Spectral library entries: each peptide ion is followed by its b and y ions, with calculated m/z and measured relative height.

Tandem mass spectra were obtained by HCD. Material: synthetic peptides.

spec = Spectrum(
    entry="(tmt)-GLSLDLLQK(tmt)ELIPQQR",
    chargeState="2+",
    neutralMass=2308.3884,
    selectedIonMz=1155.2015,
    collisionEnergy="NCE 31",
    mz_array=[175.119,287.192,303.178,400.276,431.236,487.308,528.289,600.392,620.882,641.373,684.912,715.419,741.454,754.457,778.477,797.996,828.503,835.019,855.509,883.500,891.561,912.051,941.587,955.567,1004.116,1012.109,1068.146,1069.646,1240.757,1368.816,1426.903,1481.900,1555.946,1594.984,1669.030,1782.114,1910.127],
    intensity_array=[12,4,2,9,1,6,100,8,1,11,3,41,3,16,2,58,10,5,6,8,16,5,10,5,2,4,7,11,10,11,6,7,9,19,14,32,3],
    ann=["y1","b1","y2","b2","y3","b3","y4","b4","y8++","y5","y9++","b5","y10++","y6","b10++","y11++","b6","b11++","y12++","y7","b12++","y13++","b7","y14++","b14++","y15++","b15++","b8","y8","y9","b9","y10","b10","y11","b11","b12","y14"]
)

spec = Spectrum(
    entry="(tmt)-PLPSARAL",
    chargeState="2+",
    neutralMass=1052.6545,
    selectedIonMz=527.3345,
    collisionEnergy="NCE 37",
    mz_array=[132.102,203.139,327.223,359.240,426.269,430.277,440.307,461.787,517.309,614.362,624.392,695.429,727.446],
    intensity_array=[20,22,5,6,69,5,100,9,4,76,32,30,18],
    ann=["y1","y2","b1","y3","b6++","y4","b2","b7++","y5","y6","b4","b5","y7"]
)

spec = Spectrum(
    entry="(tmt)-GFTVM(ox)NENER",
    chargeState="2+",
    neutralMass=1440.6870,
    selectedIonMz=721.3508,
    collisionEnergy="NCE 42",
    mz_array=[175.119,287.192,304.162,418.204,434.260,535.308,547.247,634.376,661.290,781.412,895.455],
    intensity_array=[96,49,13,43,54,100,9,80,25,6,2],
    ann=["y1","b1","y2","y3","b2","b3","y4","b4","y5","b5","b6"]
)